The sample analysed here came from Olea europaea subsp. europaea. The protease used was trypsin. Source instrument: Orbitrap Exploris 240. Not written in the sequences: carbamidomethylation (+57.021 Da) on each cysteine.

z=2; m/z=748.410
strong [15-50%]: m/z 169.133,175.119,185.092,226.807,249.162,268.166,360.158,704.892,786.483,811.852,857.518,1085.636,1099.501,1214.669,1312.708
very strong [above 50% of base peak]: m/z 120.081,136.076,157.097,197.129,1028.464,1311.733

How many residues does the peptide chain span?
Its length is 14 residues.

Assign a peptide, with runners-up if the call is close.
SPPEDLALANTLVR - firm, 99%

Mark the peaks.
157.097 -> a2, 175.119 -> y1, 185.092 -> b2, 704.892 -> y13++, 786.483 -> y7, 857.518 -> y8, 1085.636 -> y10, 1214.669 -> y11, 1311.733 -> y12

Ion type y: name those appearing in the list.
y1, y7, y8, y10, y11, y12 and y13.

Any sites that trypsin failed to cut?
Missed sites: 0.

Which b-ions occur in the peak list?
b2.

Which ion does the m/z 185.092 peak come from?
The annotation at m/z 185.092 is b2, which stands for the first 2 residues (SP), charge 1+.